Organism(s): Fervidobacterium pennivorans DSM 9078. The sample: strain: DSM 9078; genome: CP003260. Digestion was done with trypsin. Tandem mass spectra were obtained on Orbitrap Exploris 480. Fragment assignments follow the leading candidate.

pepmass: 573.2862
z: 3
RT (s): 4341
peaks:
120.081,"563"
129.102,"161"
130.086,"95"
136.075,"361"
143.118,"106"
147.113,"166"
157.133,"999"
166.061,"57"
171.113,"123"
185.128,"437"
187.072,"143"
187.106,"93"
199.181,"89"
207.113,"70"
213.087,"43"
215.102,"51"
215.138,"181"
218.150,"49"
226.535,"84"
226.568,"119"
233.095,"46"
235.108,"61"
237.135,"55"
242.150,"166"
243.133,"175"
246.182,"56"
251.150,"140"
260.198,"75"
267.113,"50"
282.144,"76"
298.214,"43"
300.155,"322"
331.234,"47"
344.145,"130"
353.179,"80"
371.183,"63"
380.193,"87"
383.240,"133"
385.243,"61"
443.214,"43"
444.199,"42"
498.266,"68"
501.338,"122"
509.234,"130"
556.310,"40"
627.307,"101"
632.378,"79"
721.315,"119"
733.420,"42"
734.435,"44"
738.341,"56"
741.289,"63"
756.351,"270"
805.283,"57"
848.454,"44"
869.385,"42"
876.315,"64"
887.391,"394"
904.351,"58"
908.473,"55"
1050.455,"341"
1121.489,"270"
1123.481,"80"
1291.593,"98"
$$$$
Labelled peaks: 157.133 is a2 | 185.128 is b2 | 887.391 is y7 | 136.075 is immonium Y | 1050.455 is y8 | 300.155 is int. LEG | 756.351 is y6 | 1121.489 is y9 | 215.138 is int. LE-CO | 243.133 is int. LE | 147.113 is y1 | 242.150 is int. GLA | 129.102 is y1-H2O | 187.072 is int. EG | 383.240 is y3 | 171.113 is int. GL | 143.118 is int. GL-CO | 627.307 is y5 | 1291.593 is y11 | 130.086 is y1-NH3 | 282.144 is int. LEG-H2O | 207.113 is int. AY-CO | 498.266 is y4 | 235.108 is int. AY | 738.341 is y6-H2O | 246.182 is y2 | 237.135 is int. HV | 298.214 is b3 | 444.199 is y7 2+ | 869.385 is y7-H2O
Call: ALLEGLAYMEEDHVK [very strong, 99%]
Molecular formula: C76H120N18O25S; Monoisotopic mass: 1716.8393 Da; Share of listed intensity explained: 65%; Bond coverage: 12 of 14; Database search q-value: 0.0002; Source protein: Rubrerythrin diiron-binding domain-containing protein (Ferpe_1428, H9UDA6); Position in protein: 36-50; Species: Fervidobacterium pennivorans; Stretches of unproven order: A1-L2, G5-L6
Likely co-fragmented peptide: IHEEPDFDTMLQLK [z=3] - 251.150 is b2 | 260.198 is y2 | 380.193 is b3 | 501.338 is y4 | 509.234 is b4 | 632.378 is y5 | 721.315 is b6 | 848.454 is y7